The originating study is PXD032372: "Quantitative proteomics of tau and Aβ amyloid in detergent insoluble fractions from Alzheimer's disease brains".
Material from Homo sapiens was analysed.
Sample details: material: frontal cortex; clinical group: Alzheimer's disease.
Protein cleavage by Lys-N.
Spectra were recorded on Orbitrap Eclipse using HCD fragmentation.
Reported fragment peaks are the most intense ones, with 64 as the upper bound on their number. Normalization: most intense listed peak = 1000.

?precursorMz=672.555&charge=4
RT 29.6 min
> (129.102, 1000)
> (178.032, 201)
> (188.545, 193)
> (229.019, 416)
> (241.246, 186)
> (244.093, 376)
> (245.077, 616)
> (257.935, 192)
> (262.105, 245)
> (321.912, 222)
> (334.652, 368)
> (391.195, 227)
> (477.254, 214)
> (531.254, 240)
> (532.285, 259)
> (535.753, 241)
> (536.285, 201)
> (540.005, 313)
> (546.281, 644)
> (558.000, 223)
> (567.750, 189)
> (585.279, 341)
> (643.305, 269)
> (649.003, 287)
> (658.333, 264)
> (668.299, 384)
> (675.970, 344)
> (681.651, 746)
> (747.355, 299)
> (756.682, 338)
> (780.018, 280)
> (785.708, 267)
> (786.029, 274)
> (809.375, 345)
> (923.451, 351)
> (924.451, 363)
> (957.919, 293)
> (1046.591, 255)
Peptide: KC[Carbamidomethyl]GGAGHIASDC[Carbamidomethyl]KFQRPGDPQSAQD 90%
Matched intensity: 35%
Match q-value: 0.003
Protein match: Splicing factor 1 (SF1, Q15637)
Protein's organism: Homo sapiens
Peak labels:
244.093	y(2)-H2O
245.077	y(2)-NH3
262.105	y(2)
334.652	b(7)++
391.195	b(8)++
535.753	y(10)++
643.305	b(18)+++
668.299	b(7)
681.651	b(19)+++
756.682	b(21)+++
785.708	b(22)+++
809.375	b(15)++